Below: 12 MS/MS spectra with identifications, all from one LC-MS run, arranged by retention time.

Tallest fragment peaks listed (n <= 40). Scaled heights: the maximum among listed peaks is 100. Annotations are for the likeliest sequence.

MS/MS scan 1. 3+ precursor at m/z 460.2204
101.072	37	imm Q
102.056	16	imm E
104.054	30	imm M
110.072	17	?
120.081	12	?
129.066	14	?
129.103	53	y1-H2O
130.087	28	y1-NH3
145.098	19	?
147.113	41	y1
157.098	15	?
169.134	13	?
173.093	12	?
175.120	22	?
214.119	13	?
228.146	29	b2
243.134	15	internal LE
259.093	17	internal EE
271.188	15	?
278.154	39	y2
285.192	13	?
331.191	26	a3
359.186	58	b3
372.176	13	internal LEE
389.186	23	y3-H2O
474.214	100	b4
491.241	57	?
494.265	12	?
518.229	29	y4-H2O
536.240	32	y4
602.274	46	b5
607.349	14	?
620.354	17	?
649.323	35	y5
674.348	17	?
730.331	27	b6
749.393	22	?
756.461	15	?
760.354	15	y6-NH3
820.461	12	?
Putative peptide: RAMDQQLEEMK
Chance of being right: 99%
Other contenders: none
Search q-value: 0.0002
Order not fixed by the main ion series: R1-A2

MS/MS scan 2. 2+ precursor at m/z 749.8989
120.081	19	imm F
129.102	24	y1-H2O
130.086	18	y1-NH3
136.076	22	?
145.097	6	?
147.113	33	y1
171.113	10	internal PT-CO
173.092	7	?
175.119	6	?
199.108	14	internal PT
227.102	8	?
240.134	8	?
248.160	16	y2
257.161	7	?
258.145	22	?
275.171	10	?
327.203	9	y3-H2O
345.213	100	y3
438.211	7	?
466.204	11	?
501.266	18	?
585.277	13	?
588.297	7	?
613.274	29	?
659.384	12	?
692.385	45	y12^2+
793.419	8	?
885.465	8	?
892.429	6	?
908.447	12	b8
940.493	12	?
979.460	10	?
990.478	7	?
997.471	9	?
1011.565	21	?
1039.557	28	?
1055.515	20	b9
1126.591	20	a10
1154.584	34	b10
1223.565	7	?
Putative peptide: DPVDRPVEFVPTK
Chance of being right: 99%
Other contenders: none
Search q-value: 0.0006
Order not fixed by the main ion series: P2-E8

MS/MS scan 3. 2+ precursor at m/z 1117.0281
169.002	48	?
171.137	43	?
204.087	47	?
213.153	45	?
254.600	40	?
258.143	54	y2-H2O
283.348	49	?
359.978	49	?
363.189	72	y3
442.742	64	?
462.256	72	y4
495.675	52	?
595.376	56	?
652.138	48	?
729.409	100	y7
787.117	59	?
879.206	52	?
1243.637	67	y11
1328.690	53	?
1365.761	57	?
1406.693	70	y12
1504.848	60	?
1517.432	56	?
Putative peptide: FTSYEQAYKPC(+57.02)EPGLVSEK
Chance of being right: 90%
Other contenders: none
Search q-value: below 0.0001
Order not fixed by the main ion series: F1-A7, K9-E12, P13-L15, S17-K19

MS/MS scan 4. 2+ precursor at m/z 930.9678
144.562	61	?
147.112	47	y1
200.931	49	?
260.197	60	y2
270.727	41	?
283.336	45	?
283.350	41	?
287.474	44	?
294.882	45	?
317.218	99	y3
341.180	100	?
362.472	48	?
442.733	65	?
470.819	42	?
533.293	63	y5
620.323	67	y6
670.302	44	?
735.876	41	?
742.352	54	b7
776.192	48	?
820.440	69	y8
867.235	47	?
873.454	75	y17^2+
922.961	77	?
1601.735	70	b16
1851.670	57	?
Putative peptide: DVGRGQEAVESLSSEGLK
Chance of being right: 90%
Other contenders: none
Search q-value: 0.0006
Order not fixed by the main ion series: V2-E7, A8-E10, S11-L12, S14-E15

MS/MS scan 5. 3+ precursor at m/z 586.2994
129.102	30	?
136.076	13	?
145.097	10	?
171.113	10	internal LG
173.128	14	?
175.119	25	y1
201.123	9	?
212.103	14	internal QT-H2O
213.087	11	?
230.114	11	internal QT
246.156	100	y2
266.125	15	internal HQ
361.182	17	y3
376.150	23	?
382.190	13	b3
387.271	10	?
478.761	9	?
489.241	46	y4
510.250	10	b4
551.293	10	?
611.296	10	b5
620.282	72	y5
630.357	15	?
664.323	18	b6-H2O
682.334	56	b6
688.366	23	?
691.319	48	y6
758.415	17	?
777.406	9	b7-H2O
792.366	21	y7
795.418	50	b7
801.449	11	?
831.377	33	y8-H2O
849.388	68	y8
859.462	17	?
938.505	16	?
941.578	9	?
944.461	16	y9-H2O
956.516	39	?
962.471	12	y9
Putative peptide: LMHQTALLGTAMQDAR
Chance of being right: 99%
Other contenders: none
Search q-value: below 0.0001
Order not fixed by the main ion series: L1-H3

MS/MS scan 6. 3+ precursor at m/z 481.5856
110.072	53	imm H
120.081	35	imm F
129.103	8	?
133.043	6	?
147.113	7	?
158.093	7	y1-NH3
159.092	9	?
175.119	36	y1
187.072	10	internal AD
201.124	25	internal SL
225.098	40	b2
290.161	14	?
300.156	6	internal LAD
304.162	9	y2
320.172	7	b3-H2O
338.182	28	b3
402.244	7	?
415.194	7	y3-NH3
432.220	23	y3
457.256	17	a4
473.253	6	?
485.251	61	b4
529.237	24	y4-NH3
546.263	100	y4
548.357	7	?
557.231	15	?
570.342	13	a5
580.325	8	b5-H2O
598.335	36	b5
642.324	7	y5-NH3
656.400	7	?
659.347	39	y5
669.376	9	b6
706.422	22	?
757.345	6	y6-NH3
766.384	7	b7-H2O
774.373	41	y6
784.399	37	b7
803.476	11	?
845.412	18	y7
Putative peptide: HSLFLADINQER
Chance of being right: 99%
Other contenders: none
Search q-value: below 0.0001
Order not fixed by the main ion series: H1-S2

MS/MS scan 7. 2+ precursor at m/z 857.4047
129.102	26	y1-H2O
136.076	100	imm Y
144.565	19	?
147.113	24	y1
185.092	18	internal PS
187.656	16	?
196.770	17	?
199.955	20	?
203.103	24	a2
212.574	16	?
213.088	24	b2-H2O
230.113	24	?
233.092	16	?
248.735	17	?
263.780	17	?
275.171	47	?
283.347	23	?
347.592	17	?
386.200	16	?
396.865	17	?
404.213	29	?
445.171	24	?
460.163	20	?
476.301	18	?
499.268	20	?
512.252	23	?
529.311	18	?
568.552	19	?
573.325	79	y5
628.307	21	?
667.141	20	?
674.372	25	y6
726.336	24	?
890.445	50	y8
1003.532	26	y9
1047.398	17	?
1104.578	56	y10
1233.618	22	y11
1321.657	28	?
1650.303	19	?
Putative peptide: ETYSETLESTPSLEK
Chance of being right: 99%
Other contenders: none
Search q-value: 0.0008
Order not fixed by the main ion series: E1-S4, E8-S9, P11-E14

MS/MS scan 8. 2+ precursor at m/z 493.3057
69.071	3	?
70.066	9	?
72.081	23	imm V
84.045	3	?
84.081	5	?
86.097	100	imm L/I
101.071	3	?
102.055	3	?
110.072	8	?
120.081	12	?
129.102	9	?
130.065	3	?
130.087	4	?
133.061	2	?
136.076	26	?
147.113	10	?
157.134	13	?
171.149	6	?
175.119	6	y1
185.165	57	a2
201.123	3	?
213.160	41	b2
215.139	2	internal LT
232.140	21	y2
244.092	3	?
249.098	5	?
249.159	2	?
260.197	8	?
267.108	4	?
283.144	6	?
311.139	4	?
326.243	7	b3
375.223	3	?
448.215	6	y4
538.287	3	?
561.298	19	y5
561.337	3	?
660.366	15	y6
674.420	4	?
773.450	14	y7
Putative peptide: IVIVLTDGR
Chance of being right: 99%
Other contenders: none
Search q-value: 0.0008
Order not fixed by the main ion series: I1-V2, T6-D7

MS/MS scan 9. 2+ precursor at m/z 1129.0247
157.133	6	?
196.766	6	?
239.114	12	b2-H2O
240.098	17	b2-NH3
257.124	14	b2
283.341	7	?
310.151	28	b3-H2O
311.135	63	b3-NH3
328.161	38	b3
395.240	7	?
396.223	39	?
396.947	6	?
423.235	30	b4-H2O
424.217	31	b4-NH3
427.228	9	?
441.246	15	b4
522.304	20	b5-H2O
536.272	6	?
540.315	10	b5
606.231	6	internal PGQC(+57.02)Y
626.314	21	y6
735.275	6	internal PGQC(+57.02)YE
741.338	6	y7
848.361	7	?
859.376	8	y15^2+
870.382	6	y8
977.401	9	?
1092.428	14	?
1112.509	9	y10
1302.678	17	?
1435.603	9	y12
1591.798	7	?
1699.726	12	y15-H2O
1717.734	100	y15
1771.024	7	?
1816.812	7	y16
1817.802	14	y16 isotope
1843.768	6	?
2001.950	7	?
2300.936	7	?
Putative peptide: QQAIVPGQC(+57.02)YELEDGTSSFK
Chance of being right: 90%
Other contenders: none
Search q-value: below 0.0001
Order not fixed by the main ion series: P6-Q8, C9-Y10, E11-L12, G15-K20

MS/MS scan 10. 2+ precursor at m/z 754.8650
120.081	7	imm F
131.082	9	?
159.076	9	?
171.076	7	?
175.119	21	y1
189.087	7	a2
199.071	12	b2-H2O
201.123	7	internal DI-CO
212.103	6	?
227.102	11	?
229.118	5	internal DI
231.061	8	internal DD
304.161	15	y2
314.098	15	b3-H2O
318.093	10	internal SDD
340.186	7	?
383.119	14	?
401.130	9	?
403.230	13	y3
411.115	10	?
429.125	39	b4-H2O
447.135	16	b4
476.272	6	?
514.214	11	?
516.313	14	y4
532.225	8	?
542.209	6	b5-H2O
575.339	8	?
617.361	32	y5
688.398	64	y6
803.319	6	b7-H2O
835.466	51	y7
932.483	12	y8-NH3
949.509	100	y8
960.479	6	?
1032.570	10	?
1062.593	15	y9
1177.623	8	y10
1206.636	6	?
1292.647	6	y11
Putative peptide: ESDDINFATLVER
Chance of being right: 99%
Other contenders: none
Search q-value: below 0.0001
Order not fixed by the main ion series: E1-S2

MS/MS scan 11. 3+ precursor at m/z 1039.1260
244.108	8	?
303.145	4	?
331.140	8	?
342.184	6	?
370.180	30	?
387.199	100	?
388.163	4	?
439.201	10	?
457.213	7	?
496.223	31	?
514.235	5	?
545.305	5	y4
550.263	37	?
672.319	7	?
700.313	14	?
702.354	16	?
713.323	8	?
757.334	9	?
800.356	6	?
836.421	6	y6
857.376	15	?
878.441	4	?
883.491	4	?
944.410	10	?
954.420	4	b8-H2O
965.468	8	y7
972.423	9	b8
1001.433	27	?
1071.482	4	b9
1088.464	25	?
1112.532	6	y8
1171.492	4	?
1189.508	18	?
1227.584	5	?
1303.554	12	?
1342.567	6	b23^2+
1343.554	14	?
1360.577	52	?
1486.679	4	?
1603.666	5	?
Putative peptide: FTLDC(+57.02)THPVEDGIM(+15.99)DAANFEQYLQER
Chance of being right: 90%
Other contenders: none
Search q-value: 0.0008
Order not fixed by the main ion series: F1-P8, E10-N18, Q21-Y22, Q24-R26

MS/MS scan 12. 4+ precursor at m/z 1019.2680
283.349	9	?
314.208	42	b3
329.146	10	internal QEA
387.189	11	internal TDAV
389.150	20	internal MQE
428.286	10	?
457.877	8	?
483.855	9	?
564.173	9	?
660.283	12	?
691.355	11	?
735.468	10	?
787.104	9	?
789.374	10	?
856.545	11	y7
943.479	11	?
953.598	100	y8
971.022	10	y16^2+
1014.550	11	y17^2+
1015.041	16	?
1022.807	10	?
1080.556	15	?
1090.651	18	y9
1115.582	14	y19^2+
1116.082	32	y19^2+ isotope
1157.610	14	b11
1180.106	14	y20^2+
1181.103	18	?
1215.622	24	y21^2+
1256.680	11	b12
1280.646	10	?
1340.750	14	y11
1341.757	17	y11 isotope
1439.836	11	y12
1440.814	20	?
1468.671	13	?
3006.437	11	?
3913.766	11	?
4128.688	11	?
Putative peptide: TVLLTNDLTDAVMQEAEAMSC(+57.02)DLIVSYHPPLFRPVK
Chance of being right: 90%
Other contenders: none
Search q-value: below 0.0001
Order not fixed by the main ion series: T1-L3, L4-A11, M13-E15, A18-M19, C21-I24, S26-Y27, P30-K36

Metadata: Organism of origin: Dicentrarchus labrax. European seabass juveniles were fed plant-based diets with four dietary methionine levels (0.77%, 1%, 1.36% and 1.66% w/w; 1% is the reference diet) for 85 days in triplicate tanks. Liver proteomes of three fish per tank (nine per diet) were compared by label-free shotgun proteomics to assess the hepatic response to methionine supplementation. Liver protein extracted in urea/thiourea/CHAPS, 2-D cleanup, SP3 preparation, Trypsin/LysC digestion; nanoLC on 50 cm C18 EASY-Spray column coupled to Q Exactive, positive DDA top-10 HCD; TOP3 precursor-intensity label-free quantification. Sample details: material: liver; time: 85 days of feeding. The digestion used trypsin. Analysis was carried out on Q Exactive.